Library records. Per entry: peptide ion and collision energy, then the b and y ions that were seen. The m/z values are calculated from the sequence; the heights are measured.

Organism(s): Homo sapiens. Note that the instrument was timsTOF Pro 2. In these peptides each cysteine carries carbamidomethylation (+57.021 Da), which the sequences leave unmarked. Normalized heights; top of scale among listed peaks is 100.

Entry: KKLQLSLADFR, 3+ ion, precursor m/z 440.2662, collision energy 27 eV
257.197 57 b2
311.171 78 y5^2
322.187 100 y2
437.214 82 y3
441.792 73 b8^2
475.259 38 y8^2
498.340 20 b4
499.306 87 b9^2
508.251 78 y4
621.336 57 y5
698.456 17 b6
708.367 78 y6
821.452 47 y7
949.510 38 y8

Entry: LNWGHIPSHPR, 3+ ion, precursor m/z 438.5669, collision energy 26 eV
272.172 15 y2
297.161 23 y5^2
304.651 31 b5^2
409.231 54 y3
450.744 37 y8^2
471.235 21 b4
496.263 25 y4
593.315 100 y5
600.805 30 y10^2
608.294 12 b5
706.399 35 y6
721.378 28 b6
843.458 19 y7
900.480 38 y8

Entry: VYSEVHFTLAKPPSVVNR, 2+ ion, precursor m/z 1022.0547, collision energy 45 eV
479.214 100 b4
715.341 43 b6
768.436 55 y7
896.531 20 y8
963.457 59 b8
967.568 45 y9
1076.541 47 b9
1080.652 20 y10
1147.578 20 b10
1181.700 20 y11
1275.673 47 b11
1328.769 51 y12
1465.827 20 y13

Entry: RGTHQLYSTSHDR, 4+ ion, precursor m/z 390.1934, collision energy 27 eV
214.106 50 y3^2
290.146 43 y2
290.651 60 b5^2
315.178 41 b3
347.193 6 b6^2
351.662 42 y6^2
427.205 15 y3
452.236 100 b4
514.237 78 y4
580.295 59 b5
615.284 57 y5
702.317 50 y6
865.380 25 y7